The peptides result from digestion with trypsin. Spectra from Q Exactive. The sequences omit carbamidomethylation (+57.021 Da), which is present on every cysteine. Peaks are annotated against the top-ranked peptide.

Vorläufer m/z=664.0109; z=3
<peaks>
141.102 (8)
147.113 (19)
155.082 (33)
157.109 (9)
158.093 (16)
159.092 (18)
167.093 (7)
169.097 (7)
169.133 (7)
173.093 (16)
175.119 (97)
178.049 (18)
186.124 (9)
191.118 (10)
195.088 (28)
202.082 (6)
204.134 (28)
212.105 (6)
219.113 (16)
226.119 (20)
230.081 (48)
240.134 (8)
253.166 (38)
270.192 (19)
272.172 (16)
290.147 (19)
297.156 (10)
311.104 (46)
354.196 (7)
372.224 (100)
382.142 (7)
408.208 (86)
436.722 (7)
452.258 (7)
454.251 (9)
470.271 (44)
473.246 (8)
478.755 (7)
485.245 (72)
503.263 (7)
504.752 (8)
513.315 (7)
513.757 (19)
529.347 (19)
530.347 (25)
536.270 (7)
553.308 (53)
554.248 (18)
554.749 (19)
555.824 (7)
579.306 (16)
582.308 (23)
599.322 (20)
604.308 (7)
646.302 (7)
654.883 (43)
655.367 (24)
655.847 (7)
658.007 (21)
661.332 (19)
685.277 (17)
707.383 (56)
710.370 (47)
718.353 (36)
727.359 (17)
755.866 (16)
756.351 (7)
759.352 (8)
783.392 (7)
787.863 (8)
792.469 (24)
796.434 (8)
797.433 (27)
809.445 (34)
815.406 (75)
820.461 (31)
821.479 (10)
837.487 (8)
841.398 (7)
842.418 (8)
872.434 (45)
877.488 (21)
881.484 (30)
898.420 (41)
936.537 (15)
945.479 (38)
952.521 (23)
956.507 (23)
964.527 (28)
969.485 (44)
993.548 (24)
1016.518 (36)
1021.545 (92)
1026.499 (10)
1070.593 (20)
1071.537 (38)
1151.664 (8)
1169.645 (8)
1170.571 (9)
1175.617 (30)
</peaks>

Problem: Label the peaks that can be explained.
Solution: {"147.113": "y(1) +K", "204.134": "y(2) +G", "372.224": "y(4) +PA", "503.263": "y(5) +M", "604.308": "y(6) +T", "661.332": "y(7) +G", "718.353": "y(8) +G", "815.406": "y(9) +P", "408.208": "y(9)++", "872.434": "y(10) +G", "436.722": "y(10)++", "969.485": "y(11) +P", "485.245": "y(11)++", "1026.499": "y(12) +G", "513.757": "y(12)++", "1170.571": "y(14) +GS", "270.192": "b(2) +IR", "553.308": "b(5) +PGE", "707.383": "b(7) +PG", "354.196": "b(7)++", "820.461": "b(8) +L", "877.488": "b(9) +G", "964.527": "b(10) +S", "1021.545": "b(11) +G", "1175.617": "b(13) +PG", "186.124": "y(2)-H2O", "504.752": "y(12)-H2O++", "253.166": "b(2)-NH3", "175.119": "b(3)-H2O++", "579.306": "b(13)-H2O++", "792.469": "a(8)", "993.548": "a(11)", "658.007": "p-H2O+++", "141.102": "int. PA-CO", "155.082": "int. PG", "169.097": "int. PA", "202.082": "int. GSG", "212.105": "int. GPG", "226.119": "int. PAG"}

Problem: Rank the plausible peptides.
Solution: IRPGEPGLGSGPGPGGTMPAGK
Match probability: 99%

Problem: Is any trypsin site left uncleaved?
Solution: No.

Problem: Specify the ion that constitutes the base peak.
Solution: m/z 372.224, ion y(4), the last 4 residues (PAGK), charge 1+.